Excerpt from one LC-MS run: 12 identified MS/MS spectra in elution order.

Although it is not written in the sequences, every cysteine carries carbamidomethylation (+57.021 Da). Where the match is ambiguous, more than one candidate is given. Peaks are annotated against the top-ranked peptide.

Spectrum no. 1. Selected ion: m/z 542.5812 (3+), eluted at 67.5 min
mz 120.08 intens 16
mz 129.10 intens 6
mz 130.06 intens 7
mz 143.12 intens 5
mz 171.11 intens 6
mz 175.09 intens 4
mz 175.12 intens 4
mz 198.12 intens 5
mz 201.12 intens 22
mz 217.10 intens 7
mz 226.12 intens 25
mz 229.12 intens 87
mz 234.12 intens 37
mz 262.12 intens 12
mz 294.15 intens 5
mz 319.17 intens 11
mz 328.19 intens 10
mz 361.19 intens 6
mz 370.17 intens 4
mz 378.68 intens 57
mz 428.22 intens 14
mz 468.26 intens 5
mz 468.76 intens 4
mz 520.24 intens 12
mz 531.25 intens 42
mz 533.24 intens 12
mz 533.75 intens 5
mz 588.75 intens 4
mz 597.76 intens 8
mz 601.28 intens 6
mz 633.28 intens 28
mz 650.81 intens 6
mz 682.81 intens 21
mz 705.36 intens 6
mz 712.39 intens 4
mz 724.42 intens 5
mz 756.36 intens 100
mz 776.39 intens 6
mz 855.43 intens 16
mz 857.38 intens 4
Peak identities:
m/z 234.12: a2
m/z 633.28: y11²⁺
m/z 682.81: y12²⁺
m/z 120.08: imm F
m/z 262.12: b2
m/z 520.24: y4
m/z 533.24: y9²⁺
m/z 597.76: y10²⁺
m/z 601.28: y11-CH4SO²⁺
m/z 129.10: y1-H2O
m/z 650.81: y12-CH4SO²⁺
m/z 361.19: b3
m/z 171.11: internal VA
m/z 705.36: y6
m/z 776.39: y7
m/z 294.15: y2
m/z 143.12: internal VA-CO
m/z 588.75: y10-H2O²⁺
m/z 712.39: y7-CH4SO
Match: NFVAECEAGKPEM[Oxidation]K - 99%
PTMs: oxidation on M13; Calculated mass: 1624.7225 Da
Further peaks fit a co-eluting peptide: VEVPQPDGSR (2+), giving y1 175.12, b2 229.12, y3 319.17, b3 328.19, y5 531.25, y7 756.36, y8 855.43

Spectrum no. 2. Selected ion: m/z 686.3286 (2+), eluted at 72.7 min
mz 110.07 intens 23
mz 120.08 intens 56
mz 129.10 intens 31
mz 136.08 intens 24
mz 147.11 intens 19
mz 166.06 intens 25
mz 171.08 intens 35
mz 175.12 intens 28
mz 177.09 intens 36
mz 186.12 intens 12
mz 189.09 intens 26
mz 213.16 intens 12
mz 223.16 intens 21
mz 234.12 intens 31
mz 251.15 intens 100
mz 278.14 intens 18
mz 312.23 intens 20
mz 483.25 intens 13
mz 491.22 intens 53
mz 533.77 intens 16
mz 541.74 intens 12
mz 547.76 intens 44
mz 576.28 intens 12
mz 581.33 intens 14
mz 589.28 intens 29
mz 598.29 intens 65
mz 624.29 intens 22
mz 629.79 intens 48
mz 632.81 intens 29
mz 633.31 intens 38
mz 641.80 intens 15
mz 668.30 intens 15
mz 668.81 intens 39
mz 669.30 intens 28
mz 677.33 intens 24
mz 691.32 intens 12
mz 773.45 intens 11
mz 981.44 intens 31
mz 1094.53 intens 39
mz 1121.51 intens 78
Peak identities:
m/z 251.15: b2
m/z 1121.51: y10
m/z 598.29: b10²⁺
m/z 491.22: b8²⁺
m/z 629.79: y11²⁺
m/z 547.76: b9²⁺
m/z 1094.53: b9
m/z 177.09: y2
m/z 171.08: internal TS-H2O
m/z 981.44: b8
m/z 589.28: b10-H2O²⁺
m/z 189.09: internal TS
m/z 110.07: imm H
m/z 223.16: a2
m/z 278.14: y3
m/z 641.80: b11²⁺
Match: LHGCRPMEITSA - 99%
PTMs: only the fixed ones; Calculated mass: 1370.6435 Da

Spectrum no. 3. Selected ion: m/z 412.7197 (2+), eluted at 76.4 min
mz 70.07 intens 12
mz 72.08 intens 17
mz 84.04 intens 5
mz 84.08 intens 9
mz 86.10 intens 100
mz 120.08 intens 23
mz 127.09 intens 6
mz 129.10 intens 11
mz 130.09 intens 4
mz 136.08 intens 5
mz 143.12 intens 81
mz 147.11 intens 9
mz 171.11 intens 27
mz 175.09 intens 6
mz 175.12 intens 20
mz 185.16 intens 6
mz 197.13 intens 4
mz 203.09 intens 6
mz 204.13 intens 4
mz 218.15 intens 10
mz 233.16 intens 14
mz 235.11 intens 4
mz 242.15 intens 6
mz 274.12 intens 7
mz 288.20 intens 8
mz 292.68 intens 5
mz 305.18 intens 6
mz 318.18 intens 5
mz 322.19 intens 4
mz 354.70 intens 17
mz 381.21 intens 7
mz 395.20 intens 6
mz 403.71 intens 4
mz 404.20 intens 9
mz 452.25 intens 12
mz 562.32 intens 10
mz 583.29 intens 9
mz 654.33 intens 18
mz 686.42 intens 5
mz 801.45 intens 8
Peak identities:
m/z 86.10: imm L/I
m/z 143.12: a2
m/z 171.11: b2
m/z 654.33: y6
m/z 452.25: y4
m/z 129.10: y1-H2O
m/z 218.15: y2
m/z 583.29: y5
m/z 84.08: imm K-NH3
m/z 147.11: y1
m/z 274.12: internal AMA
m/z 381.21: y3
m/z 242.15: b3
m/z 175.09: internal AM-CO
m/z 203.09: internal AM
m/z 136.08: imm Y
m/z 130.09: y1-NH3
m/z 235.11: internal AY
Match: GLAMAYAK - 99%
PTMs: none; Calculated mass: 823.4262 Da

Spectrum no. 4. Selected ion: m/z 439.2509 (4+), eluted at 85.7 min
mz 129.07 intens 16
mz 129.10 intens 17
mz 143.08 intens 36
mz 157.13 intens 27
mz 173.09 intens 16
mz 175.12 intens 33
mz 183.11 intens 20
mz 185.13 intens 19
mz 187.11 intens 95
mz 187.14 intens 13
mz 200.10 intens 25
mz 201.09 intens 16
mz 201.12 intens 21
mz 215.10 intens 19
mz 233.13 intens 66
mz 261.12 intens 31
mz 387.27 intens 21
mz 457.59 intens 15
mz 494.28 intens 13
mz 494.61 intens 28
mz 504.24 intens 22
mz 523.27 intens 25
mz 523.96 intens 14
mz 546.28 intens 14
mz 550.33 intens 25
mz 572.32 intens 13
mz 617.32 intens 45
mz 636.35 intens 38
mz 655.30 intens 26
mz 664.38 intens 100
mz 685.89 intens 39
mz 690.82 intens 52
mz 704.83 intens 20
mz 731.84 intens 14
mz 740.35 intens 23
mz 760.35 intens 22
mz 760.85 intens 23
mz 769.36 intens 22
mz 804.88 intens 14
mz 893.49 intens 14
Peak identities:
m/z 685.89: y13²⁺
m/z 636.35: y12²⁺
m/z 175.12: y1
m/z 157.13: a2
m/z 523.27: y5
m/z 185.13: b2
m/z 457.59: y13³⁺
m/z 523.96: y15³⁺
m/z 893.49: y8
m/z 572.32: y10²⁺
Match: LAAQVGAHLLEKPHGGR - 90%
PTMs: none; Calculated mass: 1752.9747 Da

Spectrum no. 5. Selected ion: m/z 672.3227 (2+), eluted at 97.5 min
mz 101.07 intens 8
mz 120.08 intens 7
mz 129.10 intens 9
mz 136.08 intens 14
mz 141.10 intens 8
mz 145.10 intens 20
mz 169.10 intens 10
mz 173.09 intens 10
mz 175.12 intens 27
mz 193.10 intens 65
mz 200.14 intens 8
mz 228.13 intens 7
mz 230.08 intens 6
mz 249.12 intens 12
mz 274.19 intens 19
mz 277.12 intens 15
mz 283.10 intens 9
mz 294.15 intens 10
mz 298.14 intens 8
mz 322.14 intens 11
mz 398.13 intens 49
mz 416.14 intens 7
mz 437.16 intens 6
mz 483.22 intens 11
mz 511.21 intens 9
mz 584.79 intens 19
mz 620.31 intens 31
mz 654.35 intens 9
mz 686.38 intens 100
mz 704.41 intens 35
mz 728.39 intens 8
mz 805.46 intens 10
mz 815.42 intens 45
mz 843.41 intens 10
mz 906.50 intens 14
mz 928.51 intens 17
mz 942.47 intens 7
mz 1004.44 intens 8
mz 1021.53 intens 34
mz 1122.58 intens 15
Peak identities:
m/z 686.38: y6
m/z 398.13: b5-H2O
m/z 815.42: y7
m/z 175.12: y1
m/z 928.51: y8
m/z 511.21: b6-H2O
m/z 283.10: b4-H2O
m/z 416.14: b5
m/z 230.08: internal GGD
Match: EGGGDIEPTALER - 90%
PTMs: none; Calculated mass: 1342.6365 Da

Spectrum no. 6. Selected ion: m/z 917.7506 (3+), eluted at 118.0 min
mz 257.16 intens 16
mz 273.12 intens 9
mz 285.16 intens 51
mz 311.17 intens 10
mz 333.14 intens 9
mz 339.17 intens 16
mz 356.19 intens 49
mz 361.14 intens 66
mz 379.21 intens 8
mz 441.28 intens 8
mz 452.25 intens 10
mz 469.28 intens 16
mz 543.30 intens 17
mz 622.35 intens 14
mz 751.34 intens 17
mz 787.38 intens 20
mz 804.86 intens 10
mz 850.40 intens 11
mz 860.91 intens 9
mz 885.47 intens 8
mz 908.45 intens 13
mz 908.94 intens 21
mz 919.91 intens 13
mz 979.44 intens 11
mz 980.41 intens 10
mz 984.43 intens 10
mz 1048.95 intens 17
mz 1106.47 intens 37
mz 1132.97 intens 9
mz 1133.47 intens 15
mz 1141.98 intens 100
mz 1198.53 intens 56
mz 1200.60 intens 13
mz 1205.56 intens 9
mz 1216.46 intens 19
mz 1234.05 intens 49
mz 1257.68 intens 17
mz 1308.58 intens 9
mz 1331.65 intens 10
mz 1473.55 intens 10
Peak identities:
m/z 1141.98: y20²⁺
m/z 1198.53: y21²⁺
m/z 285.16: b3
m/z 356.19: b4
m/z 1234.05: y22²⁺
m/z 1106.47: y19²⁺
m/z 1048.95: y18²⁺
m/z 751.34: y6
m/z 339.17: b4-NH3
m/z 257.16: a3
m/z 469.28: b5
m/z 1133.47: y20-NH3²⁺
m/z 919.91: y16²⁺
m/z 979.44: y8
m/z 850.40: y7
m/z 984.43: y17²⁺
m/z 804.86: y14²⁺
m/z 452.25: b5-NH3
m/z 1308.58: y11
m/z 1132.97: y20-H2O²⁺
m/z 441.28: a5
m/z 379.21: y3
Match: GNIAIADEETEGDKSNQEVNEEGFR - 98%
PTMs: none; Calculated mass: 2750.2267 Da

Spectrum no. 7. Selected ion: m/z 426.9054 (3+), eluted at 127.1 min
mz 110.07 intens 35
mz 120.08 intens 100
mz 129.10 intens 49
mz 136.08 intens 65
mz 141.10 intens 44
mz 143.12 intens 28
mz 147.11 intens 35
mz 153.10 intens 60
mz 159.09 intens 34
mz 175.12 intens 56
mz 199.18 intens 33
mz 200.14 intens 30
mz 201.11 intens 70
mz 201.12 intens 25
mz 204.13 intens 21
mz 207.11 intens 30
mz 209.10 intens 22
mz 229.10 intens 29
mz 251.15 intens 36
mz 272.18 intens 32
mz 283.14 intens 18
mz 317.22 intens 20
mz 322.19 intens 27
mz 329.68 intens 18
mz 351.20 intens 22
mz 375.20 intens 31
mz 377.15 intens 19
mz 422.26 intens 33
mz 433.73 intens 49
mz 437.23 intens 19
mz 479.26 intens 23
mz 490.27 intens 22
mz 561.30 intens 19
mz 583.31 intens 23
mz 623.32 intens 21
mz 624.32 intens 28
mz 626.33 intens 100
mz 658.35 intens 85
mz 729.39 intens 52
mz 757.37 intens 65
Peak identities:
m/z 658.35: y6
m/z 175.12: y1
m/z 729.39: y7
m/z 433.73: y8²⁺
m/z 110.07: imm H
m/z 159.09: imm W
m/z 272.18: a2
m/z 375.20: y3
m/z 322.19: internal LHA
m/z 583.31: y10²⁺
m/z 490.27: y9²⁺
m/z 561.30: y5
m/z 437.23: internal WLH
m/z 329.68: y6²⁺
Match: LWLHAPSVAER - 90%
PTMs: none; Calculated mass: 1277.6881 Da

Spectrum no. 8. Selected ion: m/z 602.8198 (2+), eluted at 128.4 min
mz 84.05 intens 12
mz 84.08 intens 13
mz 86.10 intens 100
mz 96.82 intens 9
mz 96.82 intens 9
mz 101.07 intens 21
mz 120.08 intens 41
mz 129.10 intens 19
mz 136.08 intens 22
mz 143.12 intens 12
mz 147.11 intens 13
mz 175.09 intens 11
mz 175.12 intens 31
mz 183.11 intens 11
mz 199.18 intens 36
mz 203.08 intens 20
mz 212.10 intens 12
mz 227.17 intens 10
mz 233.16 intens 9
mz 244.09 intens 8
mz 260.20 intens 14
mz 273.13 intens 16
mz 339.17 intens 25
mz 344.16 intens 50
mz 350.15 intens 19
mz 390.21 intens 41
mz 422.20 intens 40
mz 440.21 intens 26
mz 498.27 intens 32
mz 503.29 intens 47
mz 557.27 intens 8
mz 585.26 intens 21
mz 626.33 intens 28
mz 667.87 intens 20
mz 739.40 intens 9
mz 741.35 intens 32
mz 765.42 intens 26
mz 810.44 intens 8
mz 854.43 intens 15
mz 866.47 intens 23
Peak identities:
m/z 86.10: imm L/I
m/z 503.29: y4
m/z 390.21: y3
m/z 422.20: b4-H2O
m/z 175.12: y1
m/z 765.42: y6
m/z 440.21: b4
m/z 339.17: b3
m/z 866.47: y7
m/z 136.08: imm Y
m/z 101.07: imm Q
m/z 585.26: b5-H2O
m/z 84.05: a1
m/z 183.11: a2
Match: [Gln->pyro-Glu]-QVQTYVISQR - 99%
PTMs: cyclisation to pyroglutamate on the N-terminus; Calculated mass: 1203.6248 Da

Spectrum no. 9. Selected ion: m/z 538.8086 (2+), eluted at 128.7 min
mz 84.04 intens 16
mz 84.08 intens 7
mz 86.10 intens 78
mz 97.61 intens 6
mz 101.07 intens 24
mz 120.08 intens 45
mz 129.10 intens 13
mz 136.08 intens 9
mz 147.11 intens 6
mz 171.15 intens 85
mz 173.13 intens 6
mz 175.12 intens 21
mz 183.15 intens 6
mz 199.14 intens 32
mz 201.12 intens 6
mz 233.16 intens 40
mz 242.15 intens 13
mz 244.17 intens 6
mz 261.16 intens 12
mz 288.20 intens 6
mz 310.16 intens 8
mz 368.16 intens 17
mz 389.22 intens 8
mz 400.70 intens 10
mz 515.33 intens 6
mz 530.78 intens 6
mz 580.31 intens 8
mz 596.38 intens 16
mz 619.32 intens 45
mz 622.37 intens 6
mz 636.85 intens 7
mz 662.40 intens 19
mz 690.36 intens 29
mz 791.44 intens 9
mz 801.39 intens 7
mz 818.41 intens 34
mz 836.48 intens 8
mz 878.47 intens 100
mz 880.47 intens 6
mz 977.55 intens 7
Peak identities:
m/z 878.47: y7
m/z 171.15: a2
m/z 86.10: imm L/I
m/z 120.08: imm F
m/z 199.14: b2
m/z 101.07: imm Q
m/z 175.12: y1
m/z 662.40: y5
m/z 84.04: imm E-H2O
m/z 791.44: y6
m/z 977.55: y8
m/z 515.33: y4
m/z 288.20: y2
Match: VVSEFQVLR - 99%
PTMs: none; Calculated mass: 1075.6026 Da
Further peaks fit a co-eluting peptide: FLQAPAFER (2+), giving b2 261.16, b3 389.22, y5 619.32, y6 690.36, y7 818.41

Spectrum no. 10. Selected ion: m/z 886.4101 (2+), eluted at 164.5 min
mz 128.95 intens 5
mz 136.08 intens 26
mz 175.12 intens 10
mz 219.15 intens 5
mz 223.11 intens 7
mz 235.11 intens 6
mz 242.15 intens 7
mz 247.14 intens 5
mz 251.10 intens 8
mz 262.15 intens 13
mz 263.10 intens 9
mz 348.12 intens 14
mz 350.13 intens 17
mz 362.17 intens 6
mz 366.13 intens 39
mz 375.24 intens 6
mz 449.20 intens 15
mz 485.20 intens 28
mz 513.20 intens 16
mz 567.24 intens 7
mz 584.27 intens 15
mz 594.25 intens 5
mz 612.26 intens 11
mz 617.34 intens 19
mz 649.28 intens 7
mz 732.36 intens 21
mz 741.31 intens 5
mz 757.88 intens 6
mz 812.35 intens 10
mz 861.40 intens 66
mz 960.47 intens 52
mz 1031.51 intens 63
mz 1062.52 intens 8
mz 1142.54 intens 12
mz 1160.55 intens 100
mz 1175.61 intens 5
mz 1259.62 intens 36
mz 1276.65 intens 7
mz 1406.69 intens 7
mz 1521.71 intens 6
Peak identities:
m/z 1160.55: y10
m/z 861.40: y7
m/z 1031.51: y9
m/z 960.47: y8
m/z 366.13: b3
m/z 1259.62: y11
m/z 485.20: a4
m/z 136.08: imm Y
m/z 732.36: y6
m/z 617.34: y5
m/z 350.13: internal SDF
m/z 513.20: b4
m/z 449.20: internal SDFV
m/z 584.27: a5
m/z 348.12: b3-H2O
m/z 262.15: y2
m/z 1142.54: y10-H2O
m/z 612.26: b5
m/z 812.35: b7
m/z 175.12: y1
m/z 263.10: internal DF
m/z 251.10: b2
m/z 223.11: a2
m/z 1406.69: y12
m/z 242.15: internal QI
m/z 235.11: internal DF-CO
m/z 362.17: internal DFV
m/z 1521.71: y13
m/z 375.24: y3
m/z 741.31: b6
m/z 219.15: internal FV-CO
m/z 247.14: internal FV
m/z 594.25: b5-H2O
Match: YSDFVEAVEDNQISR - 99%
PTMs: none; Calculated mass: 1770.8061 Da

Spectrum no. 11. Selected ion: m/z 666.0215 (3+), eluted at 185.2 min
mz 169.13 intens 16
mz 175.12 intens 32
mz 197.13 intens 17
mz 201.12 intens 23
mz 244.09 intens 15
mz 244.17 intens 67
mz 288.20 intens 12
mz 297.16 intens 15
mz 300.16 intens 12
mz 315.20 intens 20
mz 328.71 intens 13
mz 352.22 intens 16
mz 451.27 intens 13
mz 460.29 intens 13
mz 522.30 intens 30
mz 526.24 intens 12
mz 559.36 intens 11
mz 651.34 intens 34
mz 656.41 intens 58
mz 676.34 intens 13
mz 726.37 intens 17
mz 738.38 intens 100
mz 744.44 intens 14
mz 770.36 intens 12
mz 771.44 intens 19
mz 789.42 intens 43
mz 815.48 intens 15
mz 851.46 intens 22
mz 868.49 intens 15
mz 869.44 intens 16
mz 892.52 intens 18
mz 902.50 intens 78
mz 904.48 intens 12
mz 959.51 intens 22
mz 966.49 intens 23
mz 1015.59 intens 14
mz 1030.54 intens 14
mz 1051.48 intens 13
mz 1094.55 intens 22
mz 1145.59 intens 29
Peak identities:
m/z 738.38: y6
m/z 902.50: b9
m/z 789.42: b8
m/z 651.34: y5
m/z 175.12: y1
m/z 522.30: y4
m/z 1145.59: b12
m/z 966.49: y8
m/z 201.12: internal LS
m/z 1094.55: y10
m/z 851.46: y7
m/z 869.44: y16-NH3²⁺
m/z 244.09: internal GAD
m/z 451.27: y3
m/z 676.34: b7
m/z 288.20: y2
m/z 300.16: internal ADL
Match: GALPHAELIGADLSEAYLR - 99%
PTMs: none; Calculated mass: 1995.0425 Da

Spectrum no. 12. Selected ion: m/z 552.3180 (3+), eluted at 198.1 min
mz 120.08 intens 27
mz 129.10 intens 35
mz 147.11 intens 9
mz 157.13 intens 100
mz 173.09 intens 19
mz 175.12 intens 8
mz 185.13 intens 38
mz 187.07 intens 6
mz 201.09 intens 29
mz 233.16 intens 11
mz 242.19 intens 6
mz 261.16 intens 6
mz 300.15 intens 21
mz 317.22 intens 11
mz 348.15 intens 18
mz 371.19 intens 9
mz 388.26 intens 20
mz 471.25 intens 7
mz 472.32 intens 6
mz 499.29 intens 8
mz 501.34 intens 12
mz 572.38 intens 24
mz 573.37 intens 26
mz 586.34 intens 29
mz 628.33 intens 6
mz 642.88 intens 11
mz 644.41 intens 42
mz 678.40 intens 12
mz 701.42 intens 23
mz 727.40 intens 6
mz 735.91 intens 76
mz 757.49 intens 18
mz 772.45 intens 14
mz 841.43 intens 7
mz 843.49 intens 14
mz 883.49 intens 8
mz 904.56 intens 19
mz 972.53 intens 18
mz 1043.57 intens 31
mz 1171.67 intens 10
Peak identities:
m/z 157.13: a2
m/z 735.91: y15²⁺
m/z 185.13: b2
m/z 129.10: y1-H2O
m/z 1043.57: y11
m/z 586.34: y12²⁺
m/z 572.38: y6
m/z 701.42: y7
m/z 300.15: b3
m/z 388.26: y4
m/z 972.53: y10
m/z 772.45: y8
m/z 843.49: y9
m/z 501.34: y5
m/z 678.40: y14²⁺
m/z 317.22: y3
m/z 642.88: y13²⁺
m/z 1171.67: y12
m/z 147.11: y1
m/z 371.19: b4
m/z 883.49: b9
m/z 727.40: y15-NH3²⁺
m/z 187.07: internal DA
m/z 242.19: y2-H2O
Match: ALDAIKAEAAEAIAGLK - 99%
PTMs: none; Calculated mass: 1653.9301 Da
Further peaks fit a co-eluting peptide: AEFLATLLAR (2+), giving y1 175.12, b2 201.09, b3 348.15, y4 472.32, y5 573.37, y6 644.41, y7 757.49, y8 904.56

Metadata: Sample details: organism: Synechococcus; treatment: uninfected. The sample was digested using trypsin. The peptide ions were fragmented by HCD; the mass spectrometer was Q Exactive.